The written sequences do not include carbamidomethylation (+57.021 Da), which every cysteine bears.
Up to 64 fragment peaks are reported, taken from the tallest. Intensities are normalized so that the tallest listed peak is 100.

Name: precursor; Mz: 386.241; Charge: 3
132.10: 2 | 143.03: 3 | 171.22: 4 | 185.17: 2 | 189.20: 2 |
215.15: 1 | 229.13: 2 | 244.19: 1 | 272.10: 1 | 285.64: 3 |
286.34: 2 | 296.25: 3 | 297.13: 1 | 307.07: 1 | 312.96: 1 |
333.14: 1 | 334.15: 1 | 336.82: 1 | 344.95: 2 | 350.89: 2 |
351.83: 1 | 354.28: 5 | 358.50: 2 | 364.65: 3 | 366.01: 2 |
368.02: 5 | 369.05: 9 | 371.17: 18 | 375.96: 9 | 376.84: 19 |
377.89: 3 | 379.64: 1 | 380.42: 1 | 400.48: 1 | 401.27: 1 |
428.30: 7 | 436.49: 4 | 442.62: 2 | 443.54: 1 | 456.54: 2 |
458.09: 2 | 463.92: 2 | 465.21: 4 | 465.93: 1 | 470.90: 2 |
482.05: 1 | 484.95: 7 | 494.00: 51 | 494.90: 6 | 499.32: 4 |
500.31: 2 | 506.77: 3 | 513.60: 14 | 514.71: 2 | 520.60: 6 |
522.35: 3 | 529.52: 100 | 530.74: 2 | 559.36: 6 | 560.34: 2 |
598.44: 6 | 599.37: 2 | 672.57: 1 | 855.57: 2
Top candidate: VAEKAVKELGL (0.99)
Monoisotopic mass: 1155.6863 Da
Cleavages seen: 6 of 10
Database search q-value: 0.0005
Measured neutral mass: 1155.701 Da
Residues the ladder does not order: E3-A5, K7-L9
Assigned peaks:
132.10: 2 (?) | 143.03: 3 (?) | 171.22: 4 (?) | 185.17: 2 (?) | 189.20: 2 (y2+) |
215.15: 1 (?) | 229.13: 2 (?) | 244.19: 1 (?) | 272.10: 1 (?) | 285.64: 3 (?) |
286.34: 2 (?) | 296.25: 3 (?) | 297.13: 1 (?) | 307.07: 1 (?) | 312.96: 1 (?) |
333.14: 1 (?) | 334.15: 1 (?) | 336.82: 1 (?) | 344.95: 2 (?) | 350.89: 2 (?) |
351.83: 1 (?) | 354.28: 5 (?) | 358.50: 2 (?) | 364.65: 3 (?) | 366.01: 2 (?) |
368.02: 5 (?) | 369.05: 9 (?) | 371.17: 18 (?) | 375.96: 9 (?) | 376.84: 19 (?) |
377.89: 3 (?) | 379.64: 1 (?) | 380.42: 1 (?) | 400.48: 1 (?) | 401.27: 1 (?) |
428.30: 7 (?) | 436.49: 4 (?) | 442.62: 2 (?) | 443.54: 1 (?) | 456.54: 2 (?) |
458.09: 2 (?) | 463.92: 2 (?) | 465.21: 4 (?) | 465.93: 1 (?) | 470.90: 2 (?) |
482.05: 1 (?) | 484.95: 7 (?) | 494.00: 51 (y9++) | 494.90: 6 (?) | 499.32: 4 (b5+) |
500.31: 2 (?) | 506.77: 3 (?) | 513.60: 14 (b10++) | 514.71: 2 (?) | 520.60: 6 (?) |
522.35: 3 (?) | 529.52: 100 (y10++) | 530.74: 2 (?) | 559.36: 6 (y5+) | 560.34: 2 (y5+ M+1) |
598.44: 6 (b6+) | 599.37: 2 (b6+ M+1) | 672.57: 1 (?) | 855.57: 2 (?)

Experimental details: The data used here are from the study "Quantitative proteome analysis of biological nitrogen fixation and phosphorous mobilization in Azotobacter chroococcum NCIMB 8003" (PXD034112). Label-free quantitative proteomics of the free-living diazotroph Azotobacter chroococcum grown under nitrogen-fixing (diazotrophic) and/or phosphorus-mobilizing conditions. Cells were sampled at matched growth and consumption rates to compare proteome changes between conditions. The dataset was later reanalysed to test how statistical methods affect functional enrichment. The sample: organism: Azotobacter chroococcum; strain: NCIMB 8003; material: cells. The peptides result from digestion with trypsin. Peptides were fragmented with CID and the spectra were recorded on Orbitrap Fusion. Low-resolution MS/MS; allow 0.5 m/z on fragment masses.